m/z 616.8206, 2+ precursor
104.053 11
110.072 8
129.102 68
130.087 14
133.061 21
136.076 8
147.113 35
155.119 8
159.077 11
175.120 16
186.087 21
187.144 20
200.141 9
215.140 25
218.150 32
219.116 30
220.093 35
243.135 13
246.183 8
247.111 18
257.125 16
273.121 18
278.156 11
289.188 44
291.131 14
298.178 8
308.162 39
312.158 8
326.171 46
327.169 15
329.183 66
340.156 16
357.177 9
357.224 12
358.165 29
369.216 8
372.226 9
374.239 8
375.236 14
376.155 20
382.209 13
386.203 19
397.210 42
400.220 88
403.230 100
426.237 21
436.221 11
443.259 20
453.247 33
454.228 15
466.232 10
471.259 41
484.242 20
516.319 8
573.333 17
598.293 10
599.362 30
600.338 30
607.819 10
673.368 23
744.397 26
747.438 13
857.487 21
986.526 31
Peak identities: {"147.11": "y_1", "246.18": "y_2", "374.24": "y_3", "673.37": "y_7", "744.40": "y_8", "857.49": "y_9", "986.53": "y_10", "247.11": "b_2", "376.16": "b_3", "129.10": "y_1-18", "130.09": "y_1-17", "312.16": "b_3-64", "219.12": "a_2", "607.82": "precursor-18^2+", "104.05": "imm(M)"}
Peptide: M(ox)VELAGNAGQVK
Confidence: secure
Mods: oxidation on M1
Precursor mass error: +2.9 ppm
Explained intensity: 22%
Backbone bonds with an ion: 7 of 11
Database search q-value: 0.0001
Species: Methanococcus maripaludis
Precursor neutral mass: 1231.627 Da

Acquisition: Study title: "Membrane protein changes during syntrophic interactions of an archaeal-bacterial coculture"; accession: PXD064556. Species listed for the study: Nitratidesulfovibrio vulgaris str. Hildenborough and Methanococcus maripaludis S2. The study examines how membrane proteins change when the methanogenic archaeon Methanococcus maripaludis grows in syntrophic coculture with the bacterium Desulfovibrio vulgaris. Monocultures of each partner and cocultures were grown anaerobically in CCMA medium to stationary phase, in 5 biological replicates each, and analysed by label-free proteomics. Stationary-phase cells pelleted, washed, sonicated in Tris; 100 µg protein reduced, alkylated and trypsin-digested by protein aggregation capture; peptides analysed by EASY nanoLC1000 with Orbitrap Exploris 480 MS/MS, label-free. Sample conditions: treatment: monoculture; material: whole cells; medium: CCMA medium, anaerobic, 37 °C; time: stationary phase. Protease for the digest: trypsin. The fragmentation method was HCD, and the measurements were made on Orbitrap Exploris 480.